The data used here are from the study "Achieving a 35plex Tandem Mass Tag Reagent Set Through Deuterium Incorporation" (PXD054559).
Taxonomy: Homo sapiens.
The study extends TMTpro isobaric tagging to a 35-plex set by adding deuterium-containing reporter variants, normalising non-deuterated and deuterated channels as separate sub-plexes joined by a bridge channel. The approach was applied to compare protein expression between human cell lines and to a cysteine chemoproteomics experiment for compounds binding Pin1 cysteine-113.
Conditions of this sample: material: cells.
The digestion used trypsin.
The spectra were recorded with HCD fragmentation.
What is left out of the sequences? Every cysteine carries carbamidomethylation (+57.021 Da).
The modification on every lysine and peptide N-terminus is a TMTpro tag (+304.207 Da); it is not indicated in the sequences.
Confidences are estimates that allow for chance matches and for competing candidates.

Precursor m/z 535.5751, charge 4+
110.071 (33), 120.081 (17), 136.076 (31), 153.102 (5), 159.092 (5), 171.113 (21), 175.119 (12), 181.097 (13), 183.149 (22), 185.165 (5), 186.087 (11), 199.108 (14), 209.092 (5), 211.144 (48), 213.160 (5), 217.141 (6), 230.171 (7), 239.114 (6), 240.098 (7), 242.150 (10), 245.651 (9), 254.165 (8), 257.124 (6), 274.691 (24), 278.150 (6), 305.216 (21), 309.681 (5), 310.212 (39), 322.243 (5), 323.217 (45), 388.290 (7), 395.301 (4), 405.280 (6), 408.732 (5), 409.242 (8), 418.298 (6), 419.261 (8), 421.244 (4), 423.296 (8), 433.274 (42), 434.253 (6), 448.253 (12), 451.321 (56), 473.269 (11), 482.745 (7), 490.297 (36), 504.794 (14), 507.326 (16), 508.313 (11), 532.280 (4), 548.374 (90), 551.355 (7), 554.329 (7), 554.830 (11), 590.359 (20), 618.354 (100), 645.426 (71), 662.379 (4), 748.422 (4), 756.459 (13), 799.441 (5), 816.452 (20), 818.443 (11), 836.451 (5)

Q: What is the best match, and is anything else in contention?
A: QGQPTPLVIQQPPK
ID confidence: 0.99

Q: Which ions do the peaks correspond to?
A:
618.354 b3
548.374 y2
645.426 y3
451.321 y1
211.144 internal-PL
323.217 y3^2
433.274 b1
310.212 internal-PLV
490.297 b2
274.691 y2^2
183.149 internal-PL-28
171.113 internal-PT-28
305.216 whole tag
590.359 a3
816.452 b5
199.108 internal-PT
181.097 internal-PT-18
756.459 y4-17
186.087 internal-GQ
508.313 internal-PTPLV
473.269 b2-17
242.150 internal-IQ
423.296 internal-PLVI
551.355 internal-PLVIQ
257.124 internal-QQ
405.280 a1
185.165 internal-LV-28
213.160 internal-LV

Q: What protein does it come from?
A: Transcription initiation factor TFIID subunit 4 (TAF4, O00268), residues 735 to 748.

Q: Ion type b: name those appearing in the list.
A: b1, b2, b3 and b5.